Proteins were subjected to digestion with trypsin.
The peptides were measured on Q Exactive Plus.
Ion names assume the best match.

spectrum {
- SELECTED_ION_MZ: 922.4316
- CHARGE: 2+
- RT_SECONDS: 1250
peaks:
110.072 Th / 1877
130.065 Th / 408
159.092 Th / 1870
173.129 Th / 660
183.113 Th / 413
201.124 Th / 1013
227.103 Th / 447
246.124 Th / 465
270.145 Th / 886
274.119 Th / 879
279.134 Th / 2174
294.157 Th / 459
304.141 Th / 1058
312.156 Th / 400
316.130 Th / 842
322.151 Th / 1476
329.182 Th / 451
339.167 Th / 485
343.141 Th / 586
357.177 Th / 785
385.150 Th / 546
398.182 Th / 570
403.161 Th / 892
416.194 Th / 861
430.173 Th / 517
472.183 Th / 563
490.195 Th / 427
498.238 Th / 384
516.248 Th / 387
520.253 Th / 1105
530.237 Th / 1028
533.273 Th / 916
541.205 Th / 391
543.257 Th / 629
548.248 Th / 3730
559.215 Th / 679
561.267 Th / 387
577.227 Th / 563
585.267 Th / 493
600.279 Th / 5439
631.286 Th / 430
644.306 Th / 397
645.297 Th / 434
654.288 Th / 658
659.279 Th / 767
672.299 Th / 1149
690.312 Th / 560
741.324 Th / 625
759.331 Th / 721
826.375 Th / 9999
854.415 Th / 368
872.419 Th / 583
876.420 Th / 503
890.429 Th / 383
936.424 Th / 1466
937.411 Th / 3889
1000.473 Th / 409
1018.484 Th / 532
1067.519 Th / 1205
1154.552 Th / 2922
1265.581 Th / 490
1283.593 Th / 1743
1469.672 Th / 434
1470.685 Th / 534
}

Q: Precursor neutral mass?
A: Applying (m/z − 1.00728) × 2 yields 1842.849 Da.

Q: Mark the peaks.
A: {"y2": 279.13, "y3": 416.19, "y5": 600.28, "y7": 826.38, "y9": 1067.52, "y10": 1154.55, "y11": 1283.59, "y12": 1469.67, "b2": 201.12, "b5": 561.27, "b6": 690.31, "b8": 890.43, "b9": 1018.48, "y3-H2O": 398.18, "y8-H2O": 936.42, "y8-NH3": 937.41, "y11-H2O": 1265.58, "b2-H2O": 183.11, "b3-H2O": 270.15, "b4-H2O": 357.18, "b5-H2O": 543.26, "b6-H2O": 672.30, "b7-H2O": 759.33, "b8-H2O": 872.42, "b9-H2O": 1000.47, "a2": 173.13, "a5": 533.27, "int PE": 227.10, "int SW-CO": 246.12, "int SW": 274.12, "int PSH-H2O": 304.14, "int WE": 316.13, "int PSH": 322.15, "int SLQ": 329.18, "int SWE-H2O": 385.15, "int SWE": 403.16, "int SSWE": 490.20, "int WESL": 516.25, "int PEPSH": 548.25, "int PEPSHP": 645.30, "immonium H": 110.07, "immonium W": 159.09, "y12 iso1": 1470.69}

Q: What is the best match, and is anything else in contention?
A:
- LSSSWESLQPEPSHPY [0.99]

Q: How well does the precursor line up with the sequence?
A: The theoretical m/z is 922.4285, which gives an error of +3.4 ppm.

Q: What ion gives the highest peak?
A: m/z 826.375 is due to y7, that is, the last 7 residues (PEPSHPY), charge 1+.

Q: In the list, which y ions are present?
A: y2, y3, y5, y7, y9, y10, y11 and y12.

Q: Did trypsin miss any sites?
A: It has none.